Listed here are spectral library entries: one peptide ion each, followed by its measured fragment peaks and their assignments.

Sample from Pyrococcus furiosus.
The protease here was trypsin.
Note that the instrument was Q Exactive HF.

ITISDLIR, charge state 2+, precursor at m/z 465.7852
(111.081 4)
(113.060 8)
(115.076 7)
(118.477 4)
(123.096 21)
(133.064 5)
(139.075 5)
(142.123 18)
(148.416 4)
(154.350 4)
(165.056 4)
(166.511 4)
(169.086 7)
(175.119 7) [y1]
(187.144 31) [a2]
(191.003 4)
(194.205 4)
(202.108 6)
(205.957 100)
(206.711 38)
(215.139 7) [b2]
(218.066 4)
(316.150 5) [int ISD]
(351.169 5)
(401.288 11) [y3]
(472.289 5)
(603.345 34) [y5]
(716.428 30) [y6]
(817.477 20) [y7]
Chance of being right: 99%

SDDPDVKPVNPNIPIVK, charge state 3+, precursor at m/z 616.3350
(110.071 5)
(112.076 4)
(115.066 34)
(117.752 3)
(120.081 33)
(129.102 100) [y1-H2O]
(130.086 23) [y1-NH3]
(131.081 14)
(132.102 77)
(136.075 23)
(143.118 42)
(147.113 50) [y1]
(155.082 4)
(157.061 64)
(169.133 9)
(171.113 31)
(175.077 69)
(177.536 3)
(181.097 38)
(183.149 19)
(185.082 17)
(187.107 7)
(195.077 4)
(197.129 8)
(201.124 3)
(203.066 97) [b2]
(205.517 83)
(209.092 73)
(211.144 34)
(212.103 35)
(213.095 88)
(228.171 24) [y2-H2O]
(231.060 4)
(244.093 5)
(246.171 54)
(247.182 4)
(252.098 18)
(273.165 4)
(280.166 3)
(284.159 6)
(297.191 4)
(303.584 11)
(304.692 4)
(310.214 18) [int PIV]
(311.171 20) [int PVN]
(312.161 42)
(318.092 38) [b3]
(325.187 16) [int PNI]
(328.113 32) [int DDP]
(329.183 13)
(340.186 4)
(357.174 4)
(359.262 9) [y3]
(363.164 7)
(367.193 4)
(368.198 4)
(372.182 4)
(377.217 5)
(381.212 8)
(390.752 42) [y7^2]
(399.606 4)
(409.860 4)
(422.242 9) [int PNIP]
(427.180 6) [int DPDV]
(440.253 14) [int PDVK]
(449.244 4)
(456.317 90) [y4]
(458.248 8)
(472.289 5)
(481.262 8)
(512.246 4)
(513.235 6)
(522.266 6) [int PVNPN]
(555.250 9)
(569.404 7) [y5]
(574.352 8)
(609.882 8) [y11^2]
(618.347 5)
(635.355 18)
(646.353 8)
(683.444 6) [y6]
(716.964 4)
(721.422 40)
(750.416 8)
(757.077 4)
(765.447 7)
(780.497 50) [y7]
(792.458 18)
(891.525 71)
(1090.657 40) [y10]
Chance of being right: 99%

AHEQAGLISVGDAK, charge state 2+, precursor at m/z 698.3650
(110.072 9) [Imm-H]
(129.103 7) [y1-H2O]
(136.086 6)
(147.113 7) [y1]
(166.061 7)
(178.053 11)
(178.594 5)
(181.108 10) [a2]
(192.077 24)
(206.742 100)
(209.103 81) [b2]
(218.149 26) [y2]
(239.179 6)
(287.083 7)
(299.064 6)
(338.145 31) [b3]
(390.198 14) [y4]
(463.188 6)
(496.882 6)
(576.298 8) [y6]
(689.382 6) [y7]
(789.646 6)
(930.518 8) [y10]
Chance of being right: 99%